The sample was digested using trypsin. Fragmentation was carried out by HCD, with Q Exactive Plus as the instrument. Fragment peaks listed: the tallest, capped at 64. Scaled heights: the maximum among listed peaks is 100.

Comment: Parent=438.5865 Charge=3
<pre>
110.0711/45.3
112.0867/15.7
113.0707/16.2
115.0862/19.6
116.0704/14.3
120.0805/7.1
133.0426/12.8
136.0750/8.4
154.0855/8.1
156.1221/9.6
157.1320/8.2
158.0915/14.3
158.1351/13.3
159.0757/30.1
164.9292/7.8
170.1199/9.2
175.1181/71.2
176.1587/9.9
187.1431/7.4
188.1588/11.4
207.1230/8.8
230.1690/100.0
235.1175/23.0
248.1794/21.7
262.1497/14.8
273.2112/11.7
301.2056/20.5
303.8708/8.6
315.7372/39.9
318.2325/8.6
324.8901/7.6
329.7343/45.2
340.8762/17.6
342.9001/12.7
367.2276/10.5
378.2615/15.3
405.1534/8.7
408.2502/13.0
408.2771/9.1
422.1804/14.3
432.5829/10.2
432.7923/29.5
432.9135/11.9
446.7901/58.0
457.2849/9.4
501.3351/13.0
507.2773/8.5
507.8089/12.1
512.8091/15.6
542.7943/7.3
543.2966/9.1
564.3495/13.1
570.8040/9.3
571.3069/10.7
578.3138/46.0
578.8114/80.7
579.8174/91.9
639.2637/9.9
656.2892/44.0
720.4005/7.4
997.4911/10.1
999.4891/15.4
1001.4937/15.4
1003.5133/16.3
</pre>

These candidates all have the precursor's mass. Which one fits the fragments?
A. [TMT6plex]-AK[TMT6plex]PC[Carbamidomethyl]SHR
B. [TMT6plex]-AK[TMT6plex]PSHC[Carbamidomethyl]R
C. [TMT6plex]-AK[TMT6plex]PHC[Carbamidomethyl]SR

(C)
Tally of matched b and y ions: 6 for A, 6 for B and 9 for C.

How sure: confident, 99%
Ion assignments:
110.0711,H immonium
112.0867,R-NH3 immonium
133.0426,C(cam) immonium
158.0915,y1-NH3
175.1181,y1
230.1690,tag ion
262.1497,y2
273.2112,a1
301.2056,b1
329.7343,b2^2
378.2615,b3^2
405.1534,y3-NH3
422.1804,y3
432.5829,prec-H2O^3
432.9135,prec-NH3^3
446.7901,b4^2
507.2773,y6^2
639.2637,y5-NH3
656.2892,y5